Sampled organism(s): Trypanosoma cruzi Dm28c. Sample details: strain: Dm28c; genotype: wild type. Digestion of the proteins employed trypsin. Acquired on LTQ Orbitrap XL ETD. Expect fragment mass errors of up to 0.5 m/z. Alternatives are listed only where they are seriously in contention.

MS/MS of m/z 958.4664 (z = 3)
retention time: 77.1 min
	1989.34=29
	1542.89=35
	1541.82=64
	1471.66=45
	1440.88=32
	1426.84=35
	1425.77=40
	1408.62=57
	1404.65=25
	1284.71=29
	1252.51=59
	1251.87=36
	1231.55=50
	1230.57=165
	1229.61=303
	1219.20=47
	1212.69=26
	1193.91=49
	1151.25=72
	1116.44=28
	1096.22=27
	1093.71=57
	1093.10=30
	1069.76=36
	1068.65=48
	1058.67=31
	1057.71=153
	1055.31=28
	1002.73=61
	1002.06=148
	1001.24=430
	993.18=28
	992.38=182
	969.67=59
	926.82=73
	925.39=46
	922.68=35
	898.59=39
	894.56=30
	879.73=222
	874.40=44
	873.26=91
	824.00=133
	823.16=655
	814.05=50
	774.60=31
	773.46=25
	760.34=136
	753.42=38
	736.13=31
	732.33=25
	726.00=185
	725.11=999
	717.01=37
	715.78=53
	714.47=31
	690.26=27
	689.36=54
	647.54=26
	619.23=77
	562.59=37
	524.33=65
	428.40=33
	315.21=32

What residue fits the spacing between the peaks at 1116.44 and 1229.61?
Difference 113.17, in line with leucine or isoleucine (L/I) (residue mass 113.08).

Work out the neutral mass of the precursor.
The neutral mass is 2872.377 Da, from (m/z − 1.00728) × 3.

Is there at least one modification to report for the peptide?
Yes (cyclisation to pyroglutamate on the N-terminus).

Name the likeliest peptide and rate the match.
{"[Gln->pyro-Glu]-QFIDSDAIENLPVPDINEKLDSFDR": "near certain"}

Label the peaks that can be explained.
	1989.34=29 [n/a]
	1542.89=35 [n/a]
	1541.82=64 [n/a]
	1471.66=45 [n/a]
	1440.88=32 [n/a]
	1426.84=35 [b13 iso1]
	1425.77=40 [b13]
	1408.62=57 [n/a]
	1404.65=25 [n/a]
	1284.71=29 [n/a]
	1252.51=59 [n/a]
	1251.87=36 [y22(2+)]
	1231.55=50 [n/a]
	1230.57=165 [b11 iso1]
	1229.61=303 [b11]
	1219.20=47 [b22(2+)]
	1212.69=26 [n/a]
	1193.91=49 [n/a]
	1151.25=72 [n/a]
	1116.44=28 [b10]
	1096.22=27 [n/a]
	1093.71=57 [n/a]
	1093.10=30 [y19(2+)]
	1069.76=36 [n/a]
	1068.65=48 [n/a]
	1058.67=31 [n/a]
	1057.71=153 [y18(2+)]
	1055.31=28 [n/a]
	1002.73=61 [n/a]
	1002.06=148 [n/a]
	1001.24=430 [y17(2+)]
	993.18=28 [n/a]
	992.38=182 [n/a]
	969.67=59 [n/a]
	926.82=73 [n/a]
	925.39=46 [n/a]
	922.68=35 [n/a]
	898.59=39 [n/a]
	894.56=30 [n/a]
	879.73=222 [y15(2+)]
	874.40=44 [n/a]
	873.26=91 [n/a]
	824.00=133 [n/a]
	823.16=655 [y14(2+)]
	814.05=50 [y14-H2O(2+)]
	774.60=31 [y13(2+)]
	773.46=25 [n/a]
	760.34=136 [b7]
	753.42=38 [n/a]
	736.13=31 [n/a]
	732.33=25 [a7]
	726.00=185 [n/a]
	725.11=999 [y12(2+)]
	717.01=37 [n/a]
	715.78=53 [n/a]
	714.47=31 [n/a]
	690.26=27 [b6 iso1]
	689.36=54 [b6]
	647.54=26 [n/a]
	619.23=77 [n/a]
	562.59=37 [n/a]
	524.33=65 [y4]
	428.40=33 [n/a]
	315.21=32 [n/a]